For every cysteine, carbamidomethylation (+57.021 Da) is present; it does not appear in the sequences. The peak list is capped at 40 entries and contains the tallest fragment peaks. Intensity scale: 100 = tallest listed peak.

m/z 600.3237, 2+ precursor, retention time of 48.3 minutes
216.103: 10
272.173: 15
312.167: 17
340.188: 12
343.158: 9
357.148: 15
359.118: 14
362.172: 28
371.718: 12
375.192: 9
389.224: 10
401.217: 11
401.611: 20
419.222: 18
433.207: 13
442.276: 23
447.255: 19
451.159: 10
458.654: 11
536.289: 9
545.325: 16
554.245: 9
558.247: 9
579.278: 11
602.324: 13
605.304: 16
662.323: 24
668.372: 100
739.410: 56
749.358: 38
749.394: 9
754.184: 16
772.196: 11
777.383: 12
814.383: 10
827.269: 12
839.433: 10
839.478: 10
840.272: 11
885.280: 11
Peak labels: 442.276 y4, 668.372 y6, 739.410 y7, 362.172 b3, 312.167 y3-NH3, 340.188 internal-PEL, 433.207 internal-DFVA
Ranking:
* VDFVAPELPGR | 90%
PTMs: none | Chemical formula: C55H86N14O16 | Theoretical neutral mass: 1198.6346 Da | Mass error: -1.5 ppm | Explained intensity: 36% | Cleavages seen: 4 of 10 | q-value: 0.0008 | Precursor neutral mass: 1198.633 Da

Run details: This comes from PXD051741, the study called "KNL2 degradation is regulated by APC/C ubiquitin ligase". The material is from Arabidopsis thaliana. Sample details: extract: IgG bead affinity purification, in-gel tryptic digest. Protease used: trypsin. For these measurements the instrument was maXis.